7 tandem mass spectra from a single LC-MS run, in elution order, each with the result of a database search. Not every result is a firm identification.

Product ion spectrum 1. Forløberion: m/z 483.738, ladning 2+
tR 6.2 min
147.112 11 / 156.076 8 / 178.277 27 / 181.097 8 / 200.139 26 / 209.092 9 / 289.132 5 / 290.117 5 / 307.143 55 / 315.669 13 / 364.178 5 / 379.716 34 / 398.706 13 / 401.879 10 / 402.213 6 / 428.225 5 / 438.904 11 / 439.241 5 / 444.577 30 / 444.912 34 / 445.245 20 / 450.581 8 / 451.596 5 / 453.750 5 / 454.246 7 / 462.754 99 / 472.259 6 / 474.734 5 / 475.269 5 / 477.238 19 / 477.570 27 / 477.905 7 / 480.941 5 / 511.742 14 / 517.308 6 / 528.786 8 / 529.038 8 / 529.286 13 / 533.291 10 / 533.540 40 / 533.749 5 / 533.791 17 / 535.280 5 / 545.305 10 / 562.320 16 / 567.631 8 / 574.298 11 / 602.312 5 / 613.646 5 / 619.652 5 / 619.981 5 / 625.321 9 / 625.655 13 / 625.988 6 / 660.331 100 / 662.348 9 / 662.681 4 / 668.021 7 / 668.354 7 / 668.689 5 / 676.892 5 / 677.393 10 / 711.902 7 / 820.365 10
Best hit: RSSTLDC[+57.0215]K
Confidence in the match: low, 40%
Other contenders: other, low, 60%
Marked peaks:
147.112 11 (y1) / 156.076 8 (?) / 178.277 27 (?) / 181.097 8 (?) / 200.139 26 (?) / 209.092 9 (?) / 289.132 5 (y2-H2O) / 290.117 5 (y2-NH3) / 307.143 55 (y2) / 315.669 13 (?) / 364.178 5 (?) / 379.716 34 (?) / 398.706 13 (?) / 401.879 10 (?) / 402.213 6 (?) / 428.225 5 (?) / 438.904 11 (?) / 439.241 5 (?) / 444.577 30 (?) / 444.912 34 (?) / 445.245 20 (?) / 450.581 8 (?) / 451.596 5 (?) / 453.750 5 (?) / 454.246 7 (?) / 462.754 99 (?) / 472.259 6 (?) / 474.734 5 (precursor-H2O++) / 475.269 5 (?) / 477.238 19 (?) / 477.570 27 (?) / 477.905 7 (?) / 480.941 5 (?) / 511.742 14 (?) / 517.308 6 (a5) / 528.786 8 (?) / 529.038 8 (?) / 529.286 13 (?) / 533.291 10 (?) / 533.540 40 (?) / 533.749 5 (?) / 533.791 17 (?) / 535.280 5 (?) / 545.305 10 (b5) / 562.320 16 (?) / 567.631 8 (?) / 574.298 11 (?) / 602.312 5 (?) / 613.646 5 (?) / 619.652 5 (?) / 619.981 5 (?) / 625.321 9 (?) / 625.655 13 (?) / 625.988 6 (?) / 660.331 100 (b6) / 662.348 9 (?) / 662.681 4 (?) / 668.021 7 (?) / 668.354 7 (?) / 668.689 5 (?) / 676.892 5 (?) / 677.393 10 (?) / 711.902 7 (?) / 820.365 10 (b7)

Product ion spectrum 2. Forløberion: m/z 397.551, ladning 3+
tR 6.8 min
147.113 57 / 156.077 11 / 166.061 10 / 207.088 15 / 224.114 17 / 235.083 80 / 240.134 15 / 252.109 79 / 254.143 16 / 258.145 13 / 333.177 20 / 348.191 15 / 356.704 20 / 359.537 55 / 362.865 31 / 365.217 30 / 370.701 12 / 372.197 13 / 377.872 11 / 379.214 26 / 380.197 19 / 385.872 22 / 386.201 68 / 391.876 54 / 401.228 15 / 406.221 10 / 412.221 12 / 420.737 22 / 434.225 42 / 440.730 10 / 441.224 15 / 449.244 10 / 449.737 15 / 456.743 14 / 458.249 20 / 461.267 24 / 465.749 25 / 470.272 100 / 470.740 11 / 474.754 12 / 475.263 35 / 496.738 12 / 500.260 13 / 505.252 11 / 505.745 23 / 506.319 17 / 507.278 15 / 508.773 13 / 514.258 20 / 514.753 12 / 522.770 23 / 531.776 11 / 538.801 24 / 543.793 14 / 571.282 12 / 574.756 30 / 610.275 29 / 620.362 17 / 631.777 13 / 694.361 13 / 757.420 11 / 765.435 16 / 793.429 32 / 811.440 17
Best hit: not identified

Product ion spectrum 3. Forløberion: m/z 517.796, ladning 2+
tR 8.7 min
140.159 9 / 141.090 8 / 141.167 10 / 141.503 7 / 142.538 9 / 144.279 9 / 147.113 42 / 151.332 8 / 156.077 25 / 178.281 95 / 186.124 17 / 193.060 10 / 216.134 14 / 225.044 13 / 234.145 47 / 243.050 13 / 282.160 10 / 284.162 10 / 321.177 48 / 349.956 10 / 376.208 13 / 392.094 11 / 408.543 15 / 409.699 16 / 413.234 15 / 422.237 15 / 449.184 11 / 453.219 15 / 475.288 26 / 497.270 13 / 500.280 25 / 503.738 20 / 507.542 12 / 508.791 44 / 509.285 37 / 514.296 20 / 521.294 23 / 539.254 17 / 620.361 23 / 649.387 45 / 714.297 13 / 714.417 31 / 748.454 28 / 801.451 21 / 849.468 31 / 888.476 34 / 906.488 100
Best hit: no peptide assigned

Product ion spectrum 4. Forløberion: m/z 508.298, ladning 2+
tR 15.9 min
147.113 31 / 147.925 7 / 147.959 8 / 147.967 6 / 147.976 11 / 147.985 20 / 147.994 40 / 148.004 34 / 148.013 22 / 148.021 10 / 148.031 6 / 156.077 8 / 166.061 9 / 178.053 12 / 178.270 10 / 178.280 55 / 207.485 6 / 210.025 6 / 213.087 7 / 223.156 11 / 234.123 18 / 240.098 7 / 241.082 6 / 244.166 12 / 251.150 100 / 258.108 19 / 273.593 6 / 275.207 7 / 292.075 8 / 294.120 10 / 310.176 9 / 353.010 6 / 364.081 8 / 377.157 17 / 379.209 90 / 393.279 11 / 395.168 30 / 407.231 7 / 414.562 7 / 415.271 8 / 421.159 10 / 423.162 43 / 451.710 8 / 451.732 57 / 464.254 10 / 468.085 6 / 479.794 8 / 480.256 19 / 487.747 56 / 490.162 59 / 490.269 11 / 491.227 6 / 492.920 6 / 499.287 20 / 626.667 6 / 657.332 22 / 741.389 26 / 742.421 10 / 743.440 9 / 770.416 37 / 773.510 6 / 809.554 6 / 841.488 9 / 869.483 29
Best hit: not identified

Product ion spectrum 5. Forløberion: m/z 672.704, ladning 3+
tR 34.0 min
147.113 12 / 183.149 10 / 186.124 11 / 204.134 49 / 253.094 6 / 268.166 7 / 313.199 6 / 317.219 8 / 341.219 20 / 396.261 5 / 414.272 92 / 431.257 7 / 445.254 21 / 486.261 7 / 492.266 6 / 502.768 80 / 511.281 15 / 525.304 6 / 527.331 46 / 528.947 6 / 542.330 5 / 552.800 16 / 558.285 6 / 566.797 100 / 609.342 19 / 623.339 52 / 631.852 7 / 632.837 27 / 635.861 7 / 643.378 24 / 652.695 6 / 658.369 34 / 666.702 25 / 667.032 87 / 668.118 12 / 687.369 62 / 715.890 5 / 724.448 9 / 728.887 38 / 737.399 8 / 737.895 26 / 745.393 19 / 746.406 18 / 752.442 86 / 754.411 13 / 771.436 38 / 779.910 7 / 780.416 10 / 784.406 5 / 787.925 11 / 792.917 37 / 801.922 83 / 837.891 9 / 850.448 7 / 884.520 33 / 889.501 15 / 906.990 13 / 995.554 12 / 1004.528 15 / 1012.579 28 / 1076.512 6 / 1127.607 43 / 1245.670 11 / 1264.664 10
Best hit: unassigned

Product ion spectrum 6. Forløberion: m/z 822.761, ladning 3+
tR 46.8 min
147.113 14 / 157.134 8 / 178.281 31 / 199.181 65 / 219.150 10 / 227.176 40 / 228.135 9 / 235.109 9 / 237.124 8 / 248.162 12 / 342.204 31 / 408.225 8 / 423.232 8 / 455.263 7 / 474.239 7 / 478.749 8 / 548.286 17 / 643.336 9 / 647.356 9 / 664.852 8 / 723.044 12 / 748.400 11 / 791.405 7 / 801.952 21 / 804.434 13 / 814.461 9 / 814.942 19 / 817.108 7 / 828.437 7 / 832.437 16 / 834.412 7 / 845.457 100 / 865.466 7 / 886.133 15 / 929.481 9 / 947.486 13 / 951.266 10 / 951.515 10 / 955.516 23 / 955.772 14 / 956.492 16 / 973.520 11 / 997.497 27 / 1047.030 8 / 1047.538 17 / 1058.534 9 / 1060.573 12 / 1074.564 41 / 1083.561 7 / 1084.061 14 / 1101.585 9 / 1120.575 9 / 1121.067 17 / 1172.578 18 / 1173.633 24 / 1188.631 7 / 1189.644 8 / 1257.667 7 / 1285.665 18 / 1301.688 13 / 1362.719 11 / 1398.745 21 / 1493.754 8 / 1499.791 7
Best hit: ILFVGESVQMFENQNVNLTRK
Confidence in the match: medium, 70%
Other contenders: other, very low, 30%
Marked peaks:
147.113 14 (y1) / 157.134 8 (?) / 178.281 31 (?) / 199.181 65 (a2) / 219.150 10 (?) / 227.176 40 (b2) / 228.135 9 (?) / 235.109 9 (?) / 237.124 8 (?) / 248.162 12 (?) / 342.204 31 (?) / 408.225 8 (?) / 423.232 8 (?) / 455.263 7 (?) / 474.239 7 (?) / 478.749 8 (?) / 548.286 17 (?) / 643.336 9 (?) / 647.356 9 (?) / 664.852 8 (?) / 723.044 12 (?) / 748.400 11 (?) / 791.405 7 (?) / 801.952 21 (?) / 804.434 13 (?) / 814.461 9 (?) / 814.942 19 (?) / 817.108 7 (?) / 828.437 7 (?) / 832.437 16 (?) / 834.412 7 (?) / 845.457 100 (?) / 865.466 7 (?) / 886.133 15 (?) / 929.481 9 (?) / 947.486 13 (?) / 951.266 10 (?) / 951.515 10 (?) / 955.516 23 (?) / 955.772 14 (?) / 956.492 16 (?) / 973.520 11 (?) / 997.497 27 (y17++) / 1047.030 8 (y18++) / 1047.538 17 (y18++ iso1) / 1058.534 9 (?) / 1060.573 12 (?) / 1074.564 41 (?) / 1083.561 7 (?) / 1084.061 14 (?) / 1101.585 9 (?) / 1120.575 9 (?) / 1121.067 17 (?) / 1172.578 18 (?) / 1173.633 24 (?) / 1188.631 7 (?) / 1189.644 8 (?) / 1257.667 7 (?) / 1285.665 18 (?) / 1301.688 13 (?) / 1362.719 11 (y11) / 1398.745 21 (?) / 1493.754 8 (y12) / 1499.791 7 (?)

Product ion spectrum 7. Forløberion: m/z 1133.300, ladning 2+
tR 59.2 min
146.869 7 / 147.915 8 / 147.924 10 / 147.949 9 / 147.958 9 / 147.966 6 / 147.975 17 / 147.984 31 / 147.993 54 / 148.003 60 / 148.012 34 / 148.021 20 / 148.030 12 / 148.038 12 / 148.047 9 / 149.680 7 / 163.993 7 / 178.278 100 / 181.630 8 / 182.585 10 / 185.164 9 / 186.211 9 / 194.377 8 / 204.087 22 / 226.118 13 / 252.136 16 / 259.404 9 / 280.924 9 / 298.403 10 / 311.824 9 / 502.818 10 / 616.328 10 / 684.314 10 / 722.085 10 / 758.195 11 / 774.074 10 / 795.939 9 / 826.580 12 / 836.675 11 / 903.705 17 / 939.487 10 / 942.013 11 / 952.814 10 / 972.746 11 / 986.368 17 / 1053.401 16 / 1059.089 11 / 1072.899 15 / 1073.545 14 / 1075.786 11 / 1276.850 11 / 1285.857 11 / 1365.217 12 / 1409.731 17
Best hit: no reliable match

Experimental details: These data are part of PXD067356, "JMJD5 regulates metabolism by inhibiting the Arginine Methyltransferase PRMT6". Species listed for the study: Homo sapiens and Mus musculus. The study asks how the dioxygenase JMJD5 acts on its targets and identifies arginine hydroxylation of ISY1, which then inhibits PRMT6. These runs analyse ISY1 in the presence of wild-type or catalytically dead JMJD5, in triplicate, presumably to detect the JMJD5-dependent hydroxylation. PAC digest on HILIC beads (KingFisher) with trypsin; nanoLC on 25 cm Aurora C18 column, 70 min gradient; Orbitrap Fusion Lumos, DIA mode (45 windows). Sample details: genotype: JMJD5 catalytically dead mutant. Digestion protease: trypsin. The instrument in this experiment was Orbitrap Fusion Lumos; ions were fragmented by HCD.